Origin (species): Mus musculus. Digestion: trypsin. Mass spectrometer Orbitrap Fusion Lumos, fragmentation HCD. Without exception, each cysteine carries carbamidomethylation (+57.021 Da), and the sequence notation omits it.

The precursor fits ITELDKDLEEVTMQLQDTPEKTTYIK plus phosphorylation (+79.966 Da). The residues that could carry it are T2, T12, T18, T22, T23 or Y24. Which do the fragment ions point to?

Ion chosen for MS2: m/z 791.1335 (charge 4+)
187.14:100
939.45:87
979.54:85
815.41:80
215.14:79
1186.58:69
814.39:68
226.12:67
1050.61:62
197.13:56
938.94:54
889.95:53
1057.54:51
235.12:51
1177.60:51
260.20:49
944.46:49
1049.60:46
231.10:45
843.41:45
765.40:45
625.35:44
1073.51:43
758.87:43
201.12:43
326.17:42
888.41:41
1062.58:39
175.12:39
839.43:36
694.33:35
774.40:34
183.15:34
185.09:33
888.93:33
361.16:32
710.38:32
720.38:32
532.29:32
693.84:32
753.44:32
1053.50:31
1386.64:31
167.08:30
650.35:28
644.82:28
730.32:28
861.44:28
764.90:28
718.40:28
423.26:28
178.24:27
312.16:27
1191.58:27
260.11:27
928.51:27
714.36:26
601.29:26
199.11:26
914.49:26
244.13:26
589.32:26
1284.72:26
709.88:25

The ions y5 at 625.35, y6 at 753.44 and y8 at 979.54 fit T18 and not T22. ion(s): y5 at 625.35, y6 at 753.44 and y8 at 979.54 | fits: T18 | does not fit: T23. With the modification on T18 there is a fit to y12++ at 758.87 and y14++ at 888.41; with it on T12 there is not. T18 bears the modification, and the peptide is ITELDKDLEEVTMQLQDT[Phospho]PEKTTYIK.

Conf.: probable
What each peak is: a2 at 187.14, b2-H2O at 197.13, int(VT) at 201.12, b2 at 215.14, int(TE) at 231.10, int(DK) at 244.13, int(MQ) at 260.11, y2 at 260.20, b3-H2O at 326.17, int(TMQ) at 361.16, y3 at 423.26, y10-H3PO4++ at 589.32, y5 at 625.35, y12-H3PO4++ at 709.88, y12-H3PO4++ 13C at 710.38, y6 at 753.44, y12++ at 758.87, b14-H2O++ at 814.39, b7 at 815.41, y14-H3PO4++ at 839.43, y14++ at 888.41, y15-H3PO4++ at 889.95, b8 at 928.51, y15++ at 938.94, y8 at 979.54, b9 at 1057.54, y9-H3PO4 at 1062.58, y10-H3PO4 at 1177.60, b10 at 1186.58, y11-NH3 at 1386.64